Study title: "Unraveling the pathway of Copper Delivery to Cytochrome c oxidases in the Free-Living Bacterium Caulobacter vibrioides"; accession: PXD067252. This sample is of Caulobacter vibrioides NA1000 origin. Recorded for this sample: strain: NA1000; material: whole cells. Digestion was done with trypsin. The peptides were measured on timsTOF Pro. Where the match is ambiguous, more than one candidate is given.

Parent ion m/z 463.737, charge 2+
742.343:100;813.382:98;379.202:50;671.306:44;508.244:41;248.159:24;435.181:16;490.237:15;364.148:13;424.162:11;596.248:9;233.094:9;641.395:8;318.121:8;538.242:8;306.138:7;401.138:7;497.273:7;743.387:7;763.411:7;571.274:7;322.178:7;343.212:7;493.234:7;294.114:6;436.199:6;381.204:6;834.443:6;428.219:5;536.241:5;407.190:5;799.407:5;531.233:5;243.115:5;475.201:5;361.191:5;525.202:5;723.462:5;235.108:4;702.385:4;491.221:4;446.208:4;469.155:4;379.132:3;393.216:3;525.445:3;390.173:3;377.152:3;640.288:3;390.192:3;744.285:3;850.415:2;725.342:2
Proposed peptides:
1. LAAYEMTK, 0.99
Elemental formula: C41H67N9O13S
Monoisotopic mass: 925.4579 Da
Species: Caulobacter vibrioides
Measured neutral mass: 925.459 Da
What each peak is:
* 248.159 = y2
* 379.202 = y3
* 508.244 = y4
* 671.306 = y5
* 742.343 = y6
* 813.382 = y7
* 407.190 = y7^2
* 361.191 = y3-H2O
* 490.237 = y4-H2O
* 491.221 = y4-NH3
* 233.094 = MT internal
* 235.108 = AY internal
* 364.148 = AYE internal
* 525.202 = YEMT internal